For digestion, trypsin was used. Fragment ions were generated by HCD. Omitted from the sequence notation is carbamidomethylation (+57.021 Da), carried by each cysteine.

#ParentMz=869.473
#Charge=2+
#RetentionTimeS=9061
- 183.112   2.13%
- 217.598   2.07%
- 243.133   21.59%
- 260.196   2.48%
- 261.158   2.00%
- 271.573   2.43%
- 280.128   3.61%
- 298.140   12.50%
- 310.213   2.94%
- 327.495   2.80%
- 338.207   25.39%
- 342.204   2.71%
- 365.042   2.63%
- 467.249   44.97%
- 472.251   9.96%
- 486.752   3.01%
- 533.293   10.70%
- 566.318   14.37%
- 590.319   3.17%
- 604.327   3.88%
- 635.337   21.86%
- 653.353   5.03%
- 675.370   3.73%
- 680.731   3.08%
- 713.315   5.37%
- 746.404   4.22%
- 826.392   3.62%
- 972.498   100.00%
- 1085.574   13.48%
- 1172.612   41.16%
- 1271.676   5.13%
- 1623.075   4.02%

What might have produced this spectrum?
[Gln->pyro-Glu]-QIIEVSLPEAAASADLK
Reliability: very strong
Runners-up: nothing close

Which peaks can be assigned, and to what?
260.20 = y2 | 533.29 = y5 | 604.33 = y6 | 675.37 = y7 | 746.40 = y8 | 972.50 = y10 | 486.75 = y10++ | 1085.57 = y11 | 1172.61 = y12 | 1271.68 = y13 | 338.21 = b3 | 467.25 = b4 | 566.32 = b5 | 653.35 = b6 | 635.34 = b6-H2O | 310.21 = a3 | 243.13 = internal IE | 280.13 = internal PEA-H2O | 298.14 = internal PEA | 342.20 = internal IEV

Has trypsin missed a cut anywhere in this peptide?
No missed cleavages.

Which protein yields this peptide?
TRPM8 channel-associated factor 1 (TCAF1, Q9Y4C2), residues 555 to 571.

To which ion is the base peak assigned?
It is y10 at m/z 972.498: the last 10 residues (PEAAASADLK), charge 1+.